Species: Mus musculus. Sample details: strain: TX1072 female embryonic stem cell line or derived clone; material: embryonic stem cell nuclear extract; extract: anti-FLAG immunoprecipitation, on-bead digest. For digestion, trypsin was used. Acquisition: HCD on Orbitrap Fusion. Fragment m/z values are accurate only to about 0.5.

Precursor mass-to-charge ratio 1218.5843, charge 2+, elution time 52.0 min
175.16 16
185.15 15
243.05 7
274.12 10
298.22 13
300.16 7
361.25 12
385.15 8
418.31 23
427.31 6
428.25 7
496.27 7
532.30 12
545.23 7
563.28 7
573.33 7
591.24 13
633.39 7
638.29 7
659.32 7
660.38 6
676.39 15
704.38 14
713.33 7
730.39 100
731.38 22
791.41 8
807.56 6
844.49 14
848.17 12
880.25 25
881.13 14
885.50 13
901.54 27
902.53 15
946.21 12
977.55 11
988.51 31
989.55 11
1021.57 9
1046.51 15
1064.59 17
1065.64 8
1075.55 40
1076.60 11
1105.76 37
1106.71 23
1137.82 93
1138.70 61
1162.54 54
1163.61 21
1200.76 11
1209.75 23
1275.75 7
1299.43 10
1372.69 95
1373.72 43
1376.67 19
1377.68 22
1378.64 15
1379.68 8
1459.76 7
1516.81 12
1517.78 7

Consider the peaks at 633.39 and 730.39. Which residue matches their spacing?
The difference is 97.00, which corresponds to proline (P), residue mass 97.05.

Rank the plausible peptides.
1. LALEGGYSEGSPLSSSGNPTNGSVR	very strong, 99%

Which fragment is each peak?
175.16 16 y1
185.15 15 b2
243.05 7 ?
274.12 10 y2
298.22 13 b3
300.16 7 ?
361.25 12 y3
385.15 8 ?
418.31 23 y4
427.31 6 b4
428.25 7 ?
496.27 7 ?
532.30 12 y5
545.23 7 ?
563.28 7 ?
573.33 7 ?
591.24 13 ?
633.39 7 y6
638.29 7 y13^2
659.32 7 ?
660.38 6 ?
676.39 15 a7
704.38 14 b7
713.33 7 y7-NH3
730.39 100 y7
731.38 22 y7 M+1
791.41 8 b8
807.56 6 ?
844.49 14 y8
848.17 12 ?
880.25 25 ?
881.13 14 ?
885.50 13 ?
901.54 27 y9
902.53 15 ?
946.21 12 ?
977.55 11 b10
988.51 31 y10
989.55 11 y10 M+1
1021.57 9 ?
1046.51 15 b11-H2O
1064.59 17 b11
1065.64 8 b11 M+1
1075.55 40 y11
1076.60 11 y11 M+1
1105.76 37 ?
1106.71 23 ?
1137.82 93 ?
1138.70 61 ?
1162.54 54 y12
1163.61 21 y12 M+1
1200.76 11 ?
1209.75 23 precursor-H2O^2
1275.75 7 y13
1299.43 10 ?
1372.69 95 y14
1373.72 43 y14 M+1
1376.67 19 ?
1377.68 22 ?
1378.64 15 ?
1379.68 8 ?
1459.76 7 y15
1516.81 12 y16
1517.78 7 ?

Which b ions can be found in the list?
b2, b3, b4, b7, b8, b10 and b11.

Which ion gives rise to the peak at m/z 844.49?
m/z 844.49 is due to y8, that is, the last 8 residues (NPTNGSVR), charge 1+.